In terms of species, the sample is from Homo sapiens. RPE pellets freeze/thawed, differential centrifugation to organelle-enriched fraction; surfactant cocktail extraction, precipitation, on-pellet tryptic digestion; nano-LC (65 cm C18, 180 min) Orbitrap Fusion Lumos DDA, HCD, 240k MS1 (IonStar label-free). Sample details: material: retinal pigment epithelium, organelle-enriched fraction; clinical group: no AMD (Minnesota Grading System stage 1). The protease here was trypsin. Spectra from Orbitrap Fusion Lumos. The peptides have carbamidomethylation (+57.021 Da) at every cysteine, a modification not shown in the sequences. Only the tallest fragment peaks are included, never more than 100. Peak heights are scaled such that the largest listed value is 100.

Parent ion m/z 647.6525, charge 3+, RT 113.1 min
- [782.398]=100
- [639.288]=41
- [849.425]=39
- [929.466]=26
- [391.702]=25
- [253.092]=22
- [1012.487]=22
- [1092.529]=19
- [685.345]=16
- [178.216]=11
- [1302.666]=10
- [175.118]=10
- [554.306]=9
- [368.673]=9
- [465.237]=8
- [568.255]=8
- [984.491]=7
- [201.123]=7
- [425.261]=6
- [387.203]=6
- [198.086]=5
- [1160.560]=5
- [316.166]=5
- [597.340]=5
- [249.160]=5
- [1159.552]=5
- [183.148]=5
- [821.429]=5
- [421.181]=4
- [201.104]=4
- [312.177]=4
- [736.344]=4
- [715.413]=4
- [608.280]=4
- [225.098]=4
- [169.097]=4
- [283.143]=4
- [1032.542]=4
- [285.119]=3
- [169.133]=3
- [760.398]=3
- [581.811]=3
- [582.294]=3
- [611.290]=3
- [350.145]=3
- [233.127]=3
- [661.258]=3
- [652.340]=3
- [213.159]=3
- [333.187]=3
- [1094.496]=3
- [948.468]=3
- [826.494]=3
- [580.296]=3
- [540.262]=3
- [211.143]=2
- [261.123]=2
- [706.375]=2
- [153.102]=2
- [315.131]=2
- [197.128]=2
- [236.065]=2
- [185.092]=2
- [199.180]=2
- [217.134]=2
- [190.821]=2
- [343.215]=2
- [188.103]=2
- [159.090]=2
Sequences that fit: {"DHPAFAPLYFPMELHR": "99%"}
Modified residues: none
Formula: C92H129N23O22S
Share of listed intensity explained: 79%
Source protein: Heme oxygenase 2 (HMOX2, P30519)
Residues: 90-105
Species: Homo sapiens
Observed mass: 1939.936 Da
Order not shown by the fragments: D1-H2
Identified fragments: 169.097 is int PA, 175.118 is y1, 183.148 is int PL-CO, 211.143 is int PL, 225.098 is a2, 253.092 is b2, 312.177 is y2, 316.166 is int PAF, 350.145 is b3, 368.673 is b7^2, 387.203 is int PAFA, 391.702 is y6^2, 421.181 is b4, 425.261 is y3, 465.237 is y7^2, 554.306 is y4, 568.255 is b5, 597.340 is int PAFAPL, 611.290 is a6, 639.288 is b6, 685.345 is y5, 736.344 is b7, 782.398 is y6, 821.429 is a8, 849.425 is b8, 929.466 is y7, 984.491 is a9, 1012.487 is b9, 1092.529 is y8, 1159.552 is b10, 1160.560 is b10 M+1, 1302.666 is y10